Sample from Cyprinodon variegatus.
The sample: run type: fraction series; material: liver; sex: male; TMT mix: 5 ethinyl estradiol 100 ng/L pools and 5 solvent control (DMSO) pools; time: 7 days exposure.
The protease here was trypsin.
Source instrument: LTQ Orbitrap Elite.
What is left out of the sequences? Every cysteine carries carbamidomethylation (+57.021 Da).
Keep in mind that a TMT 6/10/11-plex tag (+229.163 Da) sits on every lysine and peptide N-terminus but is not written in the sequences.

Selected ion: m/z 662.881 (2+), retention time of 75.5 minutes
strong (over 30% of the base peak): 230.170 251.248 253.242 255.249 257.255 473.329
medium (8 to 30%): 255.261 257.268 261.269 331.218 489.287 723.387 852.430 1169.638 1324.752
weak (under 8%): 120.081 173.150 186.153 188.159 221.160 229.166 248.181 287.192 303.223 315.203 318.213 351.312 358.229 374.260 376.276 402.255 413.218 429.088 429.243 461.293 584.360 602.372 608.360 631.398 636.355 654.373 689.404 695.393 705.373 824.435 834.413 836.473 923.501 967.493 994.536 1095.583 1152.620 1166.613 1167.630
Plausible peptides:
#1 TASFSEPK - 99%
Molecular formula: C54[13C]8H99N11[15N]2O18 | Theoretical neutral mass: 1323.7440 Da | Share of listed intensity explained: 40% | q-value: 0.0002
Fragment ions: 376.28 [y1]; 473.33 [y2]; 602.37 [y3]; 689.40 [y4]; 836.47 [y5]; 923.50 [y6]; 994.54 [y7]; 331.22 [b1]; 402.26 [b2]; 489.29 [b3]; 636.36 [b4]; 723.39 [b5]; 852.43 [b6]; 584.36 [y3-18]; 705.37 [b5-18]; 834.41 [b6-18]; 303.22 [a1]; 374.26 [a2]; 461.29 [a3]; 608.36 [a4]; 695.39 [a5]; 824.44 [a6]; 1324.75 [parent]; 120.08 [Imm-F]; 230.17 [intact tag]